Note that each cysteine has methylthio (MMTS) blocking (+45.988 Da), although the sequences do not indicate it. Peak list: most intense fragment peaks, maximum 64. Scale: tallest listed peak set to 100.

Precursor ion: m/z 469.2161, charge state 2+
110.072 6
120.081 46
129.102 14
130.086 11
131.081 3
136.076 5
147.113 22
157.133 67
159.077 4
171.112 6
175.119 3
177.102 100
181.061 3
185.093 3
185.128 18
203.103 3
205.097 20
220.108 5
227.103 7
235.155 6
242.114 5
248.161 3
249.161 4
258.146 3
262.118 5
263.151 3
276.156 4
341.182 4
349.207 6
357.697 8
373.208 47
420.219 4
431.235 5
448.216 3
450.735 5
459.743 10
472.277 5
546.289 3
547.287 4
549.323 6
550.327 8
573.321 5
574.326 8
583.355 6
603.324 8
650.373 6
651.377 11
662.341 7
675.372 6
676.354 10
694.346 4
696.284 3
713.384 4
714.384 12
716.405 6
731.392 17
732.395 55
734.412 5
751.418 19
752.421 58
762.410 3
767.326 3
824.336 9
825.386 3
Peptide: IGACVSGER (probable)
Chemical formula: C36H64N12O13S2; Monoisotopic mass: 936.4157 Da; Matched intensity: 4%; Backbone bonds with an ion: 6 of 8; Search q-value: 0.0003; Protein's organism: Rattus norvegicus; Precursor neutral mass: 936.418 Da; Residues whose order the peaks leave open: S6-E8
Fragment assignments:
b2	171.112
y1	175.119
y4	448.216
y5	547.287
y6	696.284
y7	767.326
y8	824.336

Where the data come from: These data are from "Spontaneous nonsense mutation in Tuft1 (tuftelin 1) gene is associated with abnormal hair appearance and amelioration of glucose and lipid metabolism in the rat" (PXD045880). In terms of species, the sample is from Rattus norvegicus. Sample details: strain: BXH6 recombinant inbred; material: liver; genotype: Tuft1 nonsense mutant. Proteolytic enzyme: trypsin. Which instrument and fragmentation? Orbitrap Exploris 480 and HCD.